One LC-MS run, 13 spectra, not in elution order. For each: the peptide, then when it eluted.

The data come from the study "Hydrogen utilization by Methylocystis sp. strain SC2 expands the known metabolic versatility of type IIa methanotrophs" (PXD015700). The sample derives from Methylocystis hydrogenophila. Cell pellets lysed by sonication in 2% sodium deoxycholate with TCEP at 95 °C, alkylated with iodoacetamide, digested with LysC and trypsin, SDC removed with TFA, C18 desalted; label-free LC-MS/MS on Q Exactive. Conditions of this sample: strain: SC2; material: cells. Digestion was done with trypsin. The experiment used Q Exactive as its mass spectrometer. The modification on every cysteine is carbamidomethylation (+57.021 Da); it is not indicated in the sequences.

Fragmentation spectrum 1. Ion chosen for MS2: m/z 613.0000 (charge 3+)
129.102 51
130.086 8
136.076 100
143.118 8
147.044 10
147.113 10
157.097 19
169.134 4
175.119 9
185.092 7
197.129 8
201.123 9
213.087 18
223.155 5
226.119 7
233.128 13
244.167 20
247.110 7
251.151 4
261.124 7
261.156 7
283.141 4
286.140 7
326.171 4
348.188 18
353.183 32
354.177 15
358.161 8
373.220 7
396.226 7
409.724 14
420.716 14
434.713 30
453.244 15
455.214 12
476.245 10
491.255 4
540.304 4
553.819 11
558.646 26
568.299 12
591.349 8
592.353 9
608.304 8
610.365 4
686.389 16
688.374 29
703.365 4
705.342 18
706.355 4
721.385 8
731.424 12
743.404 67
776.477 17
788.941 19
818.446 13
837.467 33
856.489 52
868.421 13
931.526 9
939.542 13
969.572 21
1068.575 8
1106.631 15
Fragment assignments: [(147.113, "y1"), (261.156, "y2"), (348.188, "y3"), (476.245, "y4"), (686.389, "y6"), (743.404, "y7"), (856.489, "y8"), (969.572, "y9"), (1106.631, "y10"), (553.819, "y10 2+"), (610.365, "y11 2+"), (731.424, "y13 2+"), (788.941, "y14 2+"), (837.467, "y15 2+"), (558.646, "y15 3+"), (261.124, "b2"), (868.421, "b7"), (434.713, "b7 2+"), (491.255, "b8 2+"), (129.102, "y1-H2O"), (130.086, "y1-NH3"), (233.128, "a2"), (185.092, "PD-CO internal"), (213.087, "PD internal"), (223.155, "LH-CO internal"), (251.151, "LH internal"), (326.171, "PDI internal"), (358.161, "DIE internal"), (396.226, "GPLQ internal"), (455.214, "PDIE internal"), (568.299, "PDIEL internal"), (136.076, "immonium Y")]
Candidate: YPDIELHLIGPLQSNK (prob. 0.99)
Retention time: 86.8 min

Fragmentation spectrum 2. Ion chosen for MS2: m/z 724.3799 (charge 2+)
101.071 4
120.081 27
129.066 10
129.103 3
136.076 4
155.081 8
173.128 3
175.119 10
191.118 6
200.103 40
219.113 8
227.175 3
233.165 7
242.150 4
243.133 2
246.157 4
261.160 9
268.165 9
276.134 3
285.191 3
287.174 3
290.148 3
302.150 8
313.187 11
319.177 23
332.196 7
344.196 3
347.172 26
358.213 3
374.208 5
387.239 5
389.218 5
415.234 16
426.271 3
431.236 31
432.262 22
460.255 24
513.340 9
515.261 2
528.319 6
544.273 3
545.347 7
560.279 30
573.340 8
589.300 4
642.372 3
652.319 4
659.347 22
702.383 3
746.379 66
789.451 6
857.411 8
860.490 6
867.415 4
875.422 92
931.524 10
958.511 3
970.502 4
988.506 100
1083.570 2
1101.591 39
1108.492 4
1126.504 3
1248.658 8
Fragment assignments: [(175.119, "y1"), (246.157, "y2"), (431.236, "y5"), (560.279, "y6"), (659.347, "y7"), (746.379, "y8"), (875.422, "y9"), (988.506, "y10"), (1101.591, "y11"), (1248.658, "y12"), (129.066, "b2"), (200.103, "b3"), (347.172, "b4"), (460.255, "b5"), (573.340, "b6"), (702.383, "b7"), (857.411, "y9-H2O"), (970.502, "y10-H2O"), (1083.570, "y11-H2O"), (101.071, "a2"), (319.177, "a4"), (432.262, "a5"), (545.347, "a6"), (191.118, "AF-CO internal"), (219.113, "AF internal"), (227.175, "LL internal"), (233.165, "FL-CO internal"), (243.133, "LE internal"), (261.160, "FL internal"), (290.148, "AAF internal"), (332.196, "AFL internal"), (120.081, "immonium F")]
Candidate: GAAFLLESVEGGAAR (prob. 0.99)
Retention time: 80.3 min

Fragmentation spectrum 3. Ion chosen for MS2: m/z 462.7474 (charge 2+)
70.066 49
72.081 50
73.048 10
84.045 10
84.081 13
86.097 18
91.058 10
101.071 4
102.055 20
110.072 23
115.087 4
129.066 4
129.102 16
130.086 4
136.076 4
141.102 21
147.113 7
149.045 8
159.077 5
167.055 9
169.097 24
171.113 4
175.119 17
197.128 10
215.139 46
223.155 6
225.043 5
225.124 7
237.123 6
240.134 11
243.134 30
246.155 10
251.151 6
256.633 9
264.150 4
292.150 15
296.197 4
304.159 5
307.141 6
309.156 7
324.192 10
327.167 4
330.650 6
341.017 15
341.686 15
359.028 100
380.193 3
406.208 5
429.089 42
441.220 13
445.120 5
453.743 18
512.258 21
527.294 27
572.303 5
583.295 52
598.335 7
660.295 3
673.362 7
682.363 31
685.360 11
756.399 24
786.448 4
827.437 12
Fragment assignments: [(175.119, "y1"), (304.159, "y2"), (441.220, "y3"), (512.258, "y4"), (256.633, "y4 2+"), (583.295, "y5"), (292.150, "y5 2+"), (682.363, "y6"), (341.686, "y6 2+"), (243.134, "b2"), (225.124, "b2-H2O"), (324.192, "b3-H2O"), (102.055, "a1"), (215.139, "a2"), (453.743, "p-H2O 2+"), (171.113, "VA internal"), (72.081, "immonium V"), (84.045, "immonium E-H2O"), (86.097, "immonium L/I"), (110.072, "immonium H")]
Candidate: ELVAAHER (prob. 0.99)
Retention time: 14.7 min

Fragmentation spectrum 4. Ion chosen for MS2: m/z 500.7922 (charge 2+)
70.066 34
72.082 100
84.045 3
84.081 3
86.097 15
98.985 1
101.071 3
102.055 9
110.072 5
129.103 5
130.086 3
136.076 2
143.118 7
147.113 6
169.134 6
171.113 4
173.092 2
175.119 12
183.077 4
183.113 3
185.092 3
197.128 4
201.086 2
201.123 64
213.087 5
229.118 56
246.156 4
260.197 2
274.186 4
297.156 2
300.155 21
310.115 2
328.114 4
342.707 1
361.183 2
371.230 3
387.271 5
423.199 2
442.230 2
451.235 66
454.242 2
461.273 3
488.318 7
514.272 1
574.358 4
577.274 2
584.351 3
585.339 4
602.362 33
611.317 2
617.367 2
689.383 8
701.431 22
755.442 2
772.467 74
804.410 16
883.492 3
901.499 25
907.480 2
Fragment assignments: [(175.119, "y1"), (274.186, "y2"), (387.271, "y3"), (488.318, "y4"), (602.362, "y5"), (701.431, "y6"), (772.467, "y7"), (229.118, "b2"), (300.155, "b3"), (584.351, "y5-H2O"), (585.339, "y5-NH3"), (342.707, "y6-NH3 2+"), (755.442, "y7-NH3"), (883.492, "y8-H2O"), (201.123, "a2"), (143.118, "AV-CO internal"), (171.113, "AV internal"), (173.092, "EA-CO internal"), (183.077, "EA-H2O internal"), (201.086, "EA internal"), (72.082, "immonium V"), (84.045, "immonium E-H2O"), (86.097, "immonium L/I"), (102.055, "immonium E")]
Candidate: VEAVNTLVR (prob. 0.99)
Retention time: 43.3 min

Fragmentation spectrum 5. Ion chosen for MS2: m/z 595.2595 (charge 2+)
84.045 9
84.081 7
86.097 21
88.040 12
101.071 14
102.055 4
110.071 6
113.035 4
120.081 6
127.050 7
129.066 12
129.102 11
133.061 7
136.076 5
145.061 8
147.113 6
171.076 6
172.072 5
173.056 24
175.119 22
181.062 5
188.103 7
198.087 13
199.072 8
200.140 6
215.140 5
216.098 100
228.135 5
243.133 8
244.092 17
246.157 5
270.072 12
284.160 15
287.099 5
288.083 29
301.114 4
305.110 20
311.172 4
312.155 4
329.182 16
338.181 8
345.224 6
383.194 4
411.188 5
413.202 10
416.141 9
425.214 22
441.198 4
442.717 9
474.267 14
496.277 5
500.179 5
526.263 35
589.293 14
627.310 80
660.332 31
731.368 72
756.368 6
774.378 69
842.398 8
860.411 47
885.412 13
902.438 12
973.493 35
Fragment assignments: [(175.119, "y1"), (338.181, "y2"), (425.214, "y3"), (526.263, "y4"), (627.310, "y5"), (774.378, "y6"), (902.438, "y7"), (173.056, "b2"), (288.083, "b3"), (416.141, "b4"), (756.368, "y6-H2O"), (885.412, "y7-NH3"), (442.717, "y7-H2O 2+"), (270.072, "b3-H2O"), (88.040, "a1"), (145.061, "a2"), (301.114, "GDQ internal"), (84.045, "immonium Q-NH3"), (101.071, "immonium Q"), (120.081, "immonium F"), (136.076, "immonium Y")]
Candidate: DGDQFTTSYR (prob. 0.99)
Retention time: 35.8 min

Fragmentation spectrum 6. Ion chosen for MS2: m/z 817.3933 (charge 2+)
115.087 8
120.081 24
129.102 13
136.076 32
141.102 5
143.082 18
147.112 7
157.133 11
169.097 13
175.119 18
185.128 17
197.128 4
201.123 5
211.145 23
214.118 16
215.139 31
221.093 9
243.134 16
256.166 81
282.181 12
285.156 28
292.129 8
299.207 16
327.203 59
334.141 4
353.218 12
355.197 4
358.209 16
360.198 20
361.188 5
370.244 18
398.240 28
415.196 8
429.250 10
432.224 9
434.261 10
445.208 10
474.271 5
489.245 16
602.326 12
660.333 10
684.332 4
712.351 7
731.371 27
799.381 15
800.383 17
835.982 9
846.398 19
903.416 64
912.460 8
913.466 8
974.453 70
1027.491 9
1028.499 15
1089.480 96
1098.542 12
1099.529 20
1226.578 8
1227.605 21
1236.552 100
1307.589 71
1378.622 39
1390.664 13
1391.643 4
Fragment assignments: [(175.119, "y1"), (360.198, "y3"), (489.245, "y4"), (602.326, "y5"), (846.398, "y7"), (974.453, "y9"), (1089.480, "y10"), (1236.552, "y11"), (1307.589, "y12"), (1378.622, "y13"), (143.082, "b2"), (256.166, "b3"), (327.203, "b4"), (398.240, "b5"), (660.333, "b7"), (731.371, "b8"), (903.416, "b10"), (115.087, "a2"), (299.207, "a4"), (370.244, "a5"), (157.133, "AL-CO internal"), (185.128, "AL internal"), (215.139, "EL-CO internal"), (243.134, "EL internal"), (334.141, "AFD internal"), (120.081, "immonium F")]
Candidate: AALAAFDAGDELEANR (prob. 0.99)
Retention time: 69.0 min

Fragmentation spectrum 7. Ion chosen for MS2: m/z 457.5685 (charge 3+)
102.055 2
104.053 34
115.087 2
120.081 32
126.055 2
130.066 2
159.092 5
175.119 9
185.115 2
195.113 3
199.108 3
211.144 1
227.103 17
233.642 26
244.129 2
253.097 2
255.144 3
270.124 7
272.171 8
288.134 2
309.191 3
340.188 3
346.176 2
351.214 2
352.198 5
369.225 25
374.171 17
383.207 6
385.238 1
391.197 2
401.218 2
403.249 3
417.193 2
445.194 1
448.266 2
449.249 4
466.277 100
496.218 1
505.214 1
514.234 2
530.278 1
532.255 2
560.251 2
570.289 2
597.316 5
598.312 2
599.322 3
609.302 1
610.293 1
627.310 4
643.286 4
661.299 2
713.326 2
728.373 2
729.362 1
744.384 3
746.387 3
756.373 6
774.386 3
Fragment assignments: [(175.119, "y1"), (272.171, "y2"), (369.225, "y3"), (185.115, "y3 2+"), (466.277, "y4"), (233.642, "y4 2+"), (597.316, "y5"), (744.384, "y6"), (288.134, "b2"), (401.218, "b3"), (627.310, "b5"), (774.386, "b6"), (255.144, "y2-NH3"), (351.214, "y3-H2O"), (352.198, "y3-NH3"), (448.266, "y4-H2O"), (449.249, "y4-NH3"), (270.124, "b2-H2O"), (383.207, "b3-H2O"), (609.302, "b5-H2O"), (756.373, "b6-H2O"), (599.322, "a5"), (746.387, "a6"), (195.113, "PP internal"), (199.108, "PE-CO internal"), (211.144, "LP internal"), (227.103, "PE internal"), (340.188, "LPE internal"), (374.171, "PEF internal"), (505.214, "PEFM internal"), (102.055, "immonium E"), (104.053, "immonium M"), (120.081, "immonium F"), (159.092, "immonium W")]
Candidate: WTLPEFMPPPR (prob. 0.99)
Retention time: 95.6 min

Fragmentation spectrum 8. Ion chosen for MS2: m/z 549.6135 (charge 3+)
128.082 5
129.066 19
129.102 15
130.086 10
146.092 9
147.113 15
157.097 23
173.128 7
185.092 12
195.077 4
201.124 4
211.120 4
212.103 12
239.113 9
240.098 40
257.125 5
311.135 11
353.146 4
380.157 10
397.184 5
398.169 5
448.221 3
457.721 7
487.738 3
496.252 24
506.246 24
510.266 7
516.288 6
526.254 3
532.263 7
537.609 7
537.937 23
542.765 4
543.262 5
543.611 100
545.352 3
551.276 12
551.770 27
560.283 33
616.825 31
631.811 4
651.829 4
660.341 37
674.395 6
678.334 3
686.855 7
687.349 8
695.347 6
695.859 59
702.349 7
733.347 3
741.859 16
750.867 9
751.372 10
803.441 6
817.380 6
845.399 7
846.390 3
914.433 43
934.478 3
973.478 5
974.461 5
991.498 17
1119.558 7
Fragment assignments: [(147.113, "y1"), (545.352, "y4"), (674.395, "y5"), (803.441, "y6"), (934.478, "y7"), (991.498, "y8"), (496.252, "y8 2+"), (1119.558, "y9"), (560.283, "y9 2+"), (616.825, "y10 2+"), (660.341, "y11 2+"), (695.859, "y12 2+"), (257.125, "b2"), (750.867, "b13 2+"), (129.102, "y1-H2O"), (130.086, "y1-NH3"), (487.738, "y8-NH3 2+"), (551.276, "y9-H2O 2+"), (551.770, "y9-NH3 2+"), (651.829, "y11-NH3 2+"), (686.855, "y12-H2O 2+"), (687.349, "y12-NH3 2+"), (751.372, "y13-NH3 2+"), (239.113, "b2-H2O"), (240.098, "b2-NH3"), (311.135, "b3-NH3"), (397.184, "b4-H2O"), (398.169, "b4-NH3"), (510.266, "b5-H2O"), (695.347, "b7-H2O"), (741.859, "b13-H2O 2+"), (543.611, "p-H2O 3+"), (173.128, "SI-CO internal"), (201.124, "SI internal")]
Candidate: QQASIQGMEERNKK (prob. 0.99)
Retention time: 17.8 min

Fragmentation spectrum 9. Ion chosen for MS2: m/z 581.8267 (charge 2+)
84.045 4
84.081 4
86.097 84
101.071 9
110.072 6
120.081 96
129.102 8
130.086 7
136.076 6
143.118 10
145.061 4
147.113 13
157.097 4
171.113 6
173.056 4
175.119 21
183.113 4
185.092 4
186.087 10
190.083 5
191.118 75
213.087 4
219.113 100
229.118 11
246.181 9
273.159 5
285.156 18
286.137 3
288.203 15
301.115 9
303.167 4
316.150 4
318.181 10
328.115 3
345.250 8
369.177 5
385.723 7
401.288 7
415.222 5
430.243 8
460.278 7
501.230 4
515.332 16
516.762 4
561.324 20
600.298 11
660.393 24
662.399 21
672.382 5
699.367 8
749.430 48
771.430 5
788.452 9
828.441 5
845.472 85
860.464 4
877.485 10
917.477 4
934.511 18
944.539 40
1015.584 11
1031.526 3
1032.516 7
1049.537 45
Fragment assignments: [(147.113, "y1"), (246.181, "y2"), (345.250, "y3"), (460.278, "y4"), (561.324, "y5"), (660.393, "y6"), (788.452, "y7"), (845.472, "y8"), (944.539, "y9"), (1015.584, "y10"), (219.113, "b2"), (318.181, "b3"), (917.477, "b9"), (129.102, "y1-H2O"), (130.086, "y1-NH3"), (771.430, "y7-NH3"), (385.723, "y7-H2O 2+"), (828.441, "y8-NH3"), (191.118, "a2"), (143.118, "AV-CO internal"), (157.097, "VG internal"), (171.113, "AV internal"), (186.087, "GQ internal"), (285.156, "VGQ internal"), (316.150, "VTD internal"), (415.222, "VTDV internal"), (84.045, "immonium Q-NH3"), (84.081, "immonium K-NH3"), (101.071, "immonium Q"), (120.081, "immonium F")]
Candidate: FAVGQVTDVVK (prob. 0.99)
Retention time: 64.0 min

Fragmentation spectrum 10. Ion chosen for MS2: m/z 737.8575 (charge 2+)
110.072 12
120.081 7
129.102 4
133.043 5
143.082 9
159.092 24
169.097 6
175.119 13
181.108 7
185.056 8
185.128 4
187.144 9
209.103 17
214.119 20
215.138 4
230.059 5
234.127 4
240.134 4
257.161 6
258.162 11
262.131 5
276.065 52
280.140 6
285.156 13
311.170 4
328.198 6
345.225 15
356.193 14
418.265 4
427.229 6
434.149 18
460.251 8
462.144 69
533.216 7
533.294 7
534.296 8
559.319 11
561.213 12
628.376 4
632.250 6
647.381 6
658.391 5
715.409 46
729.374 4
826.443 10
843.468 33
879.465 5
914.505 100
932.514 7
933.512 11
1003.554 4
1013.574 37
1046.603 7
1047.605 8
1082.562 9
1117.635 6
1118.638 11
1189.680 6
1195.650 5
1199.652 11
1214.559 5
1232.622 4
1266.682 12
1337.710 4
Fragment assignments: [(175.119, "y1"), (345.225, "y3"), (460.251, "y4"), (559.319, "y5"), (658.391, "y6"), (715.409, "y7"), (843.468, "y8"), (914.505, "y9"), (1013.574, "y10"), (1199.652, "y11"), (276.065, "b2"), (462.144, "b3"), (561.213, "b4"), (632.250, "b5"), (257.161, "y2-NH3"), (328.198, "y3-NH3"), (826.443, "y8-NH3"), (133.043, "a1"), (434.149, "a3"), (533.216, "a4"), (285.156, "QGV internal"), (356.193, "VAQG internal"), (159.092, "immonium W")]
Candidate: CDWVAQGVVDAVR (prob. 0.99)
Retention time: 75.1 min

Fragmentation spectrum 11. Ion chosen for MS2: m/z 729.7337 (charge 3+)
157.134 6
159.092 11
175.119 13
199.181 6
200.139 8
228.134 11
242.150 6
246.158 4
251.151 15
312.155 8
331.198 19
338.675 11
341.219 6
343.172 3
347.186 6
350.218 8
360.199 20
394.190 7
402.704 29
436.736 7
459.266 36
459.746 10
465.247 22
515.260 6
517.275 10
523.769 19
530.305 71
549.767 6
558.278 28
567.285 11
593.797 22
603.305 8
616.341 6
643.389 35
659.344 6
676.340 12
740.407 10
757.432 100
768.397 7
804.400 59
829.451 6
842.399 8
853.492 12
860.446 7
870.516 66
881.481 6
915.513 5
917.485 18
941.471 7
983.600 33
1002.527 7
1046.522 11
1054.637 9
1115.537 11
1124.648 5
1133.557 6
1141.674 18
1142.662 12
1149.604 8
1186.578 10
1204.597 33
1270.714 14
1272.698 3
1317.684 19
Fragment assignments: [(175.119, "y1"), (246.158, "y2"), (360.199, "y3"), (459.266, "y4"), (530.305, "y5"), (643.389, "y6"), (757.432, "y7"), (870.516, "y8"), (983.600, "y9"), (1054.637, "y10"), (1141.674, "y11"), (1270.714, "y12"), (251.151, "b2"), (350.218, "b3"), (465.247, "b4"), (676.340, "b6"), (338.675, "b6 2+"), (804.400, "b7"), (402.704, "b7 2+"), (917.485, "b8"), (1046.522, "b9"), (523.769, "b9 2+"), (1133.557, "b10"), (567.285, "b10 2+"), (1204.597, "b11"), (1317.684, "b12"), (659.344, "b12 2+"), (829.451, "b15 2+"), (343.172, "y3-NH3"), (740.407, "y7-NH3"), (853.492, "y8-NH3"), (1124.648, "y11-NH3"), (394.190, "b7-NH3 2+"), (558.278, "b10-H2O 2+"), (1186.578, "b11-H2O"), (593.797, "b11-H2O 2+"), (200.139, "LN-CO internal"), (228.134, "LN internal"), (312.155, "VDP internal"), (341.219, "ILN internal")]
Candidate: IHVDPNQLESAILNLAVNAR (prob. 0.99)
Probably mixed in: AVAAQSGEQVVFSWIVWPSK/3 at m/z 730.38, with b3 242.150, y3 331.198, y4 517.275, y5 616.341, b9 842.399, y7 915.513, b10 941.471, y9 1149.604
Retention time: 117.1 min

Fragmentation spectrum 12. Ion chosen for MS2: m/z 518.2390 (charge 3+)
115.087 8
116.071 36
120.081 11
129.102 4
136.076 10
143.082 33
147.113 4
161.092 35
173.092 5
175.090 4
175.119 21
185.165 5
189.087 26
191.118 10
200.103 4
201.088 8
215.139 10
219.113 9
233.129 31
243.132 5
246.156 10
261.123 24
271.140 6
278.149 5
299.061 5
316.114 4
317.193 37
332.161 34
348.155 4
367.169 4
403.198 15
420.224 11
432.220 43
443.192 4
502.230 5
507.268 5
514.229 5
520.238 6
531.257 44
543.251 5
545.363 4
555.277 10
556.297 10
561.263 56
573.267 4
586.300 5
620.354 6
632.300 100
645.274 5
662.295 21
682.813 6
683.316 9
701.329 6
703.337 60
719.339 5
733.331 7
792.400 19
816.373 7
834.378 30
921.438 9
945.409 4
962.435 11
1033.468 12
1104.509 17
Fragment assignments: [(175.119, "y1"), (246.156, "y2"), (317.193, "y3"), (432.220, "y4"), (561.263, "y5"), (632.300, "y6"), (703.337, "y7"), (834.378, "y8"), (962.435, "y9"), (1033.468, "y10"), (1104.509, "y11"), (682.813, "y13 2+"), (189.087, "b2"), (520.238, "b5"), (719.339, "b7"), (543.251, "y5-H2O"), (816.373, "y8-H2O"), (945.409, "y9-NH3"), (502.230, "b5-H2O"), (573.267, "b6-H2O"), (701.329, "b7-H2O"), (161.092, "a2"), (115.087, "AA-CO internal"), (143.082, "AA internal"), (173.092, "AE-CO internal"), (200.103, "AQ internal"), (201.088, "AE internal"), (233.129, "PY-CO internal"), (261.123, "PY internal"), (271.140, "AAQ internal"), (316.114, "AED internal"), (332.161, "PYA internal"), (403.198, "PYAA internal"), (531.257, "PYAAQ internal"), (662.295, "PYAAQM internal"), (136.076, "immonium Y"), (683.316, "y13 2+ 13C")]
Candidate: STPYAAQMAAEDAAR (prob. 0.99)
Probably mixed in: IEGDIGQFR/2 at m/z 517.77, with b2 243.132, y4 507.268, y5 620.354, y7 792.400, y8 921.438
Retention time: 46.4 min

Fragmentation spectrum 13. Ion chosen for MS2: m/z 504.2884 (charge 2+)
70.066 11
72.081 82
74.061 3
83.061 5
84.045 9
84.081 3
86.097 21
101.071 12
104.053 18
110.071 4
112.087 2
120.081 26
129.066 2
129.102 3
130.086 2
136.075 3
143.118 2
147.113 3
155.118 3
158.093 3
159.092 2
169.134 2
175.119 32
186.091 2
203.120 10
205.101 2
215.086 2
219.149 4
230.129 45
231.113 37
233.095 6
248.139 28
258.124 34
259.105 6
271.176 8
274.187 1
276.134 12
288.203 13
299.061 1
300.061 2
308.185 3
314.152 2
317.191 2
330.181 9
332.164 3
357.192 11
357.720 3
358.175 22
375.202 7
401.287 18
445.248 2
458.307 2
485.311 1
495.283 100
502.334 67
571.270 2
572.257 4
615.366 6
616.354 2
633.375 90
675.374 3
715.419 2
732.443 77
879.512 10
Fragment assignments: [(175.119, "y1"), (288.203, "y2"), (401.287, "y3"), (502.334, "y4"), (633.375, "y5"), (317.191, "y5 2+"), (732.443, "y6"), (879.512, "y7"), (276.134, "b2"), (375.202, "b3"), (158.093, "y1-NH3"), (271.176, "y2-NH3"), (485.311, "y4-NH3"), (615.366, "y5-H2O"), (616.354, "y5-NH3"), (308.185, "y5-H2O 2+"), (715.419, "y6-NH3"), (357.720, "y6-H2O 2+"), (258.124, "b2-H2O"), (259.105, "b2-NH3"), (357.192, "b3-H2O"), (358.175, "b3-NH3"), (101.071, "a1"), (248.139, "a2"), (495.283, "p-H2O 2+"), (205.101, "MT-CO internal"), (215.086, "MT-H2O internal"), (233.095, "MT internal"), (314.152, "VMT-H2O internal"), (332.164, "VMT internal"), (445.248, "VMTI internal"), (72.081, "immonium V"), (74.061, "immonium T"), (84.045, "immonium Q-NH3"), (86.097, "immonium L/I"), (104.053, "immonium M"), (112.087, "immonium R-NH3"), (120.081, "immonium F")]
Candidate: QFVMTILR (prob. 0.99)
Retention time: 78.5 min